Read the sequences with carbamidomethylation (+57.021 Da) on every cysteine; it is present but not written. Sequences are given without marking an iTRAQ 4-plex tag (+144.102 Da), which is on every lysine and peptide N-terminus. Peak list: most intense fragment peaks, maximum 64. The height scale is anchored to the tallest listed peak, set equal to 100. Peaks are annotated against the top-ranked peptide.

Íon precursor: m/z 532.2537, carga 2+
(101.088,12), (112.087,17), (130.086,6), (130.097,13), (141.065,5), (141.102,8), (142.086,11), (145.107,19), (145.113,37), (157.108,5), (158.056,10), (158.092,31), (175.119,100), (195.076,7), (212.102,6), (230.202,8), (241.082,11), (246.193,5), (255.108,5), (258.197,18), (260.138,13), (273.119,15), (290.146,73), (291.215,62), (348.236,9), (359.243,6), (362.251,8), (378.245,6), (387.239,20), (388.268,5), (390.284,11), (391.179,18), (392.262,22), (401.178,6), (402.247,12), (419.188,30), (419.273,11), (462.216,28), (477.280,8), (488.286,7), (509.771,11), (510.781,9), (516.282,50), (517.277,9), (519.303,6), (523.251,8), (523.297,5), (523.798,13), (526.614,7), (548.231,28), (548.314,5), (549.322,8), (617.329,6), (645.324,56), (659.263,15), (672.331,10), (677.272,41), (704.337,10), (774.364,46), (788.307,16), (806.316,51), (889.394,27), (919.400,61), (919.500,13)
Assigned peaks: 175.119 [y1 +R] | 290.146 [y2 +D] | 419.188 [y3 +E] | 548.231 [y4 +E] | 677.272 [y5 +E] | 806.316 [y6 +E] | 258.197 [b1 +L] | 387.239 [b2 +E] | 516.282 [b3 +E] | 645.324 [b4 +E] | 774.364 [b5 +E] | 889.394 [b6 +D] | 157.108 [y1-H2O] | 158.092 [y1-NH3] | 273.119 [y2-NH3] | 401.178 [y3-H2O] | 659.263 [y5-H2O] | 788.307 [y6-H2O] | 230.202 [a1] | 359.243 [a2] | 488.286 [a3] | 617.329 [a4] | 523.251 [precursor-H2O²⁺] | 112.087 [Imm-R-NH3]
Leading candidate: LEEEEDR (very high)
Modified residues: only the fixed ones | Elemental formula: C40[13C]3H70N11[15N]O19 | Theoretical neutral mass: 1062.4951 Da | Mass error: -2.1 ppm | Intensity explained: 56% | Backbone bonds with an ion: 6 of 6 | Source protein: Myosin-11 (MYH11, P35749) | Position in protein: 931-937 | Stretches of unproven order: none

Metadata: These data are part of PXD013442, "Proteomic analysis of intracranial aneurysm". Derived from Homo sapiens. The sample: material: brain vessel tissue; groups in itraq mix: control and three intracranial aneurysm subgroups (pooled). The digestion used trypsin. Spectra from LTQ Orbitrap, fragmentation method HCD.